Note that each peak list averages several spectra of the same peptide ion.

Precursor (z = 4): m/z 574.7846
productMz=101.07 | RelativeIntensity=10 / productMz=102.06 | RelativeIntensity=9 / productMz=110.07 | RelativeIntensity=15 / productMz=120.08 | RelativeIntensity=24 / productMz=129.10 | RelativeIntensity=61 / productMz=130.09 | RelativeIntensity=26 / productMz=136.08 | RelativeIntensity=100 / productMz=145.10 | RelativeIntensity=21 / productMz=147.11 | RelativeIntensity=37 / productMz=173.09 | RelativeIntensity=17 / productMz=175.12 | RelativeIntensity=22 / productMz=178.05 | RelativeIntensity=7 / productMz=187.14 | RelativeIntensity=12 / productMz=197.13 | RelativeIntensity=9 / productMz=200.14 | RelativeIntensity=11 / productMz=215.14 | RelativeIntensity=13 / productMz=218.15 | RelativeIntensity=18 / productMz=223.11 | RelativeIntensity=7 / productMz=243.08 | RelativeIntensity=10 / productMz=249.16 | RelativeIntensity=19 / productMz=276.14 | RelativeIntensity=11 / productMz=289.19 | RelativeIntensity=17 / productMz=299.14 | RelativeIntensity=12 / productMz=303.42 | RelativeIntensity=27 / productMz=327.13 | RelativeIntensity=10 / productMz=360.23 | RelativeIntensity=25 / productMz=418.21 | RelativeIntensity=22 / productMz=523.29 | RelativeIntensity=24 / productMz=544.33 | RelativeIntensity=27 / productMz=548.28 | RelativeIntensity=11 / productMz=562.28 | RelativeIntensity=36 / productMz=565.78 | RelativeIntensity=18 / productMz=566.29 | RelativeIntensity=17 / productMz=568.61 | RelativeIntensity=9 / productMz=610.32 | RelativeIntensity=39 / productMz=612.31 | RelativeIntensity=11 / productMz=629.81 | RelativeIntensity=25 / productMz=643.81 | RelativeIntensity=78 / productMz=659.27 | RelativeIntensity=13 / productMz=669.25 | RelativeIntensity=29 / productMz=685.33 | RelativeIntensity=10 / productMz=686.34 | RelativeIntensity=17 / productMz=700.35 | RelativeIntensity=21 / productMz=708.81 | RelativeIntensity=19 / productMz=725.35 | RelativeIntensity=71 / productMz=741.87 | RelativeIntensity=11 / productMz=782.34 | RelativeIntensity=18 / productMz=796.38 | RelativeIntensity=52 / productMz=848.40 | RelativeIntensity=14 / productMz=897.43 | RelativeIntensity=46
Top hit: M(ox)KEGQEKIYYITADSYAAAK 99%
Theoretical neutral mass: 2295.1093 Da
Order taken from the database: M1-K2, E3-G4, Q5-Y9
Assignments:
101.07  imm Q
102.06  imm E
129.10  y1-H2O
130.09  y1-NH3
136.08  imm Y
145.10  y3^2
147.11  y1
173.09  int TA
187.14  int IT-CO
197.13  int IT-H2O
200.14  y2-H2O
215.14  int IT
218.15  y2
276.14  b2
289.19  y3
299.14  int YY-CO
327.13  int YY
360.23  y4
523.29  y5
562.28  b9^2
610.32  y6
612.31  y16^3
643.81  b10^2
700.35  b11^2
725.35  y7
741.87  b12-H2O^2
796.38  y8
897.43  y9

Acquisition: The sample originates from Escherichia coli. MS2 fragmentation method: HCD.